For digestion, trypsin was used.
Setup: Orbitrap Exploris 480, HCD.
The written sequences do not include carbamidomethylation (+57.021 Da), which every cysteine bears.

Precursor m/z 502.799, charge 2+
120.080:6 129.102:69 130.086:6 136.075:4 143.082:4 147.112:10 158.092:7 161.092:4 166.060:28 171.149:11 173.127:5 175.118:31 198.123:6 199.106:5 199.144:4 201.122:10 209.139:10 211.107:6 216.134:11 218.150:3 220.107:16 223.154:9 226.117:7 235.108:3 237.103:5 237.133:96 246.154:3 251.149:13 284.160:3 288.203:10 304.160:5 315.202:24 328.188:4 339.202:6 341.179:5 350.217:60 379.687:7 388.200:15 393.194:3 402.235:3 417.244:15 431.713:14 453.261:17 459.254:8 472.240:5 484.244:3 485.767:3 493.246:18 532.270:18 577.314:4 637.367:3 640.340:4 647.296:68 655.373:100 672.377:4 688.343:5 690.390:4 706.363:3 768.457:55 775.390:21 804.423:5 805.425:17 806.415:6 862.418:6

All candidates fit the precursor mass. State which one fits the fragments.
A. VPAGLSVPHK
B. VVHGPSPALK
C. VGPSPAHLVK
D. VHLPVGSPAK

The answer is VHLPVGSPAK, option D. In terms of matched b and y ions, the counts are 2 for A, 4 for B, 3 for C and 12 for D.

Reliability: very strong, 99%
Assigned peaks: {"y1": 147.112, "y2": 218.150, "y3": 315.202, "y4": 402.235, "y5": 459.254, "y7": 655.373, "y7++": 328.188, "y8": 768.457, "y9++": 453.261, "b2": 237.133, "b3": 350.217, "b7": 690.390, "y1-H2O": 129.102, "y1-NH3": 130.086, "y2-NH3": 201.122, "y7-H2O": 637.367, "b7-H2O": 672.377, "a2": 209.139, "internal HL-CO": 223.154, "internal HL": 251.149, "internal PVGS": 341.179}